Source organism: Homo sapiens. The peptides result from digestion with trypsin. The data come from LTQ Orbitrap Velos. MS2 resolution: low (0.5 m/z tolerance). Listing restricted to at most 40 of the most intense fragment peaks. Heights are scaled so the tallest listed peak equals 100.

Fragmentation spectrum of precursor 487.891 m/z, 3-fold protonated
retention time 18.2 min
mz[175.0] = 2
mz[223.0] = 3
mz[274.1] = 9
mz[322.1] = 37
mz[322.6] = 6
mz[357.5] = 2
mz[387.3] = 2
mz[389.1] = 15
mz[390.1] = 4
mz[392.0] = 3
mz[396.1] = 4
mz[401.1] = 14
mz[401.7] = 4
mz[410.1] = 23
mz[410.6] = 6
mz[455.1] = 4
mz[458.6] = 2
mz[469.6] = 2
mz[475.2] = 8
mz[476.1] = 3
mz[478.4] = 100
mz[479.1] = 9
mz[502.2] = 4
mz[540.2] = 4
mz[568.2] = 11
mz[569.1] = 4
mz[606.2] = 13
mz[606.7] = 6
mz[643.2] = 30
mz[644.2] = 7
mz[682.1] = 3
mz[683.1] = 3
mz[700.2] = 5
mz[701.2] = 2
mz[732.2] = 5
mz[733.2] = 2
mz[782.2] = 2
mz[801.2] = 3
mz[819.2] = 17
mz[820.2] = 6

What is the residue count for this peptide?
13 residues in total.

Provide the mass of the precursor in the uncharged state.
The m/z less the proton mass (1.00728), all multiplied by 3, is 1460.651 Da.

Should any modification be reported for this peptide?
Negative.

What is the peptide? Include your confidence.
SYSHWSAPAPQCK [confident]

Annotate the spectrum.
223.0 → a2
274.1 → y5 2+
322.1 → y6 2+
401.1 → y8 2+ or b7-H2O 2+
410.1 → b7 2+
458.6 → b8 2+
606.2 → y11 2+
643.2 → y6
644.2 → y6 iso1
819.2 → b7
820.2 → b7 iso1

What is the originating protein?
C4b-binding protein alpha chain (C4BPA, P04003), residues 469 to 481.

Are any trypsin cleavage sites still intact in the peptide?
Zero.